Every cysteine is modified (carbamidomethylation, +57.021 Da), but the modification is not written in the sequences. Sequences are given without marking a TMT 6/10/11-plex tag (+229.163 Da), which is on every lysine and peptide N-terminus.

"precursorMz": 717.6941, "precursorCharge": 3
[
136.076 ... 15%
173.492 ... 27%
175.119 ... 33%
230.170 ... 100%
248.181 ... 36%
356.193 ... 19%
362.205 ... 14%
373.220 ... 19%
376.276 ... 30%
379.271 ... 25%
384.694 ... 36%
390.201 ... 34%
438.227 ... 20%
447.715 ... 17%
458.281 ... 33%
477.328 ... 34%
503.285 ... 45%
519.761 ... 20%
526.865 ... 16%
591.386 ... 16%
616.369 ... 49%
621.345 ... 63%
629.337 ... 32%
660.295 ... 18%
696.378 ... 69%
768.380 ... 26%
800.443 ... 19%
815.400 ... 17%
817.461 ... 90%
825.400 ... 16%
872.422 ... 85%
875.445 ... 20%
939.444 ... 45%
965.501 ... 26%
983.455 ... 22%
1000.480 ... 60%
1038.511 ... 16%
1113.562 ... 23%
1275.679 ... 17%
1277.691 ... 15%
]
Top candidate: EVYM[Oxidation]GNVLQGGEGQAPTR [0.99]
Calculated monoisotopic mass: 2150.0629 Da
Precursor error: -1.1 ppm
Backbone bonds with an ion: 12 of 17
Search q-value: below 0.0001
Source protein: Acetyl-CoA acetyltransferase, mitochondrial (ACAT1, A0A4X1UYA3)
Location: 135-152
Peak identities: imm. Y at 136.08; y1 at 175.12; cleaved tag at 230.17; y3-17 at 356.19; y3 at 373.22; b2 at 458.28; b3 at 621.35; y6 at 629.34; b4 at 768.38; y8 at 815.40; b5 at 825.40; y9 at 872.42; b6-64 at 875.45; b6 at 939.44; y10-17 at 983.46; y10 at 1000.48; b7 at 1038.51; y11 at 1113.56

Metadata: The sample originates from Sus scrofa domesticus. The sample: strain: Large White; material: myocardial tissue. Proteolytic enzyme: trypsin. Fragmentation was carried out by HCD, with Orbitrap Fusion as the instrument.